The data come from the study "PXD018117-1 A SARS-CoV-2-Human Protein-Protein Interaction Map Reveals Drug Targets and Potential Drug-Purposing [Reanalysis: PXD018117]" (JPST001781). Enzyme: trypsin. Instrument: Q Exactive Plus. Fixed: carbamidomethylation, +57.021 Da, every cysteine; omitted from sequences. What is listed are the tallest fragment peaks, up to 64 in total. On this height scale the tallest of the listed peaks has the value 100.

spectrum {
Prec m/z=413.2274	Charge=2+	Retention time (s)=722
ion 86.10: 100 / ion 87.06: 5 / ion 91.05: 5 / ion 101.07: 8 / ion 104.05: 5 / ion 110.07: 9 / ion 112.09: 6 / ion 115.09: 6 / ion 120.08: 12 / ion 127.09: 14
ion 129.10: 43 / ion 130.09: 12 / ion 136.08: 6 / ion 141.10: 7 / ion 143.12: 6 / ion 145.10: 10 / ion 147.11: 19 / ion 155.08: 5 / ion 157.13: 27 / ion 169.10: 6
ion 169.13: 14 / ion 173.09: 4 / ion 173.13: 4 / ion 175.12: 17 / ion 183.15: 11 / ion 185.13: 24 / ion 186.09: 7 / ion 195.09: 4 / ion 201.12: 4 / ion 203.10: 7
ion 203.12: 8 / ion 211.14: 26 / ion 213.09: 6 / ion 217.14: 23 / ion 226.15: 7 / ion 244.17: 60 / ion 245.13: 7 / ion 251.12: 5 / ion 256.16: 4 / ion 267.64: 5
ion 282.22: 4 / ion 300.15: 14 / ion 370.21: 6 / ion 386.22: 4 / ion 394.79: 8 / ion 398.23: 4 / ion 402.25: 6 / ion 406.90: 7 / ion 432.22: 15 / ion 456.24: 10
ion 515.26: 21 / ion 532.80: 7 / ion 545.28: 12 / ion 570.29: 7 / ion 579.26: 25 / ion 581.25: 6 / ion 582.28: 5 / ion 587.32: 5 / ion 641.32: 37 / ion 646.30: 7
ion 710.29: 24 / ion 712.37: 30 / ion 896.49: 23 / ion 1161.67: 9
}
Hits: {"LAANPDPK": "99%"}
Formula: C36H60N10O12 | Monoisotopic mass: 824.4392 Da | Precursor mass error: +1.2 ppm | Bond coverage: 6 of 7 | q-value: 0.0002 | Residues whose order the peaks leave open: P5-D6
Peak assignments:
ion	m/z
immonium L/I	86.10
y2	244.17
y1-H2O	129.10
y6	641.32
y7	712.37
a2	157.13
b2	185.13
y1	147.11
y1-NH3	130.09
y4	456.24
y2-H2O	226.15
y5	570.29
b4	370.21
immonium N	87.06
b6	582.28
b3	256.16